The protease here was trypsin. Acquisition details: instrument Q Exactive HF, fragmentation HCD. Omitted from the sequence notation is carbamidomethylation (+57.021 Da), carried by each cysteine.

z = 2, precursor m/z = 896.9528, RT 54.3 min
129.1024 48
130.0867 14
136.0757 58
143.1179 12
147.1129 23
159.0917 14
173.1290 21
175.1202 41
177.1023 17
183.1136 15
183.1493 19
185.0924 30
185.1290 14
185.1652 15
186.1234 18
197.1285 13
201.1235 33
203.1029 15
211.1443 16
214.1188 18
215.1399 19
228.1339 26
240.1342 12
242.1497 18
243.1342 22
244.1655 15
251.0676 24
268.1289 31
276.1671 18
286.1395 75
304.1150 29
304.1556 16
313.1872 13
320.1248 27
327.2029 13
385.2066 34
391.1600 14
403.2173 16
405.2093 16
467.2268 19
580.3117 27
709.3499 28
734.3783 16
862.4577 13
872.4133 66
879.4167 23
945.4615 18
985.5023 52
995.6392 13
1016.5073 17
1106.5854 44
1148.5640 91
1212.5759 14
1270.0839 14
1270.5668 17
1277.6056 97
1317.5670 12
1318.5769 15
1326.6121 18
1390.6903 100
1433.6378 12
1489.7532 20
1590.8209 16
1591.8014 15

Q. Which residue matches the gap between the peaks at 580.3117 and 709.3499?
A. The spacing comes out at 129.0382. That corresponds to glutamate (E), residue mass 129.0426.

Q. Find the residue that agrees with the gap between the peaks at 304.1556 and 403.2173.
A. The interval measures 99.0617 and matches valine (V), residue mass 99.0684.

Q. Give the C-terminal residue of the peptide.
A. R = arginine.

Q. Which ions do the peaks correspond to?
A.
175.1202: y1 +R
467.2268: y3 +YE
580.3117: y4 +L
709.3499: y5 +E
872.4133: y6 +Y
985.5023: y7 +L
1148.5640: y8 +Y
1277.6056: y9 +E
1390.6903: y10 +L
1590.8209: y12 +TV
203.1029: b2 +TT
304.1556: b3 +T
403.2173: b4 +V
1489.7532: b12
185.0924: b2-H2O
286.1395: b3-H2O
385.2066: b4-H2O
173.1290: TV-CO internal
183.1136: TV-H2O internal
201.1235: TV internal
215.1399: LE-CO internal
243.1342: LE internal
136.0757: imm(Y)

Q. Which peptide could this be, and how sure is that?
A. TTTVLEYLYELYER
Confidence: 99%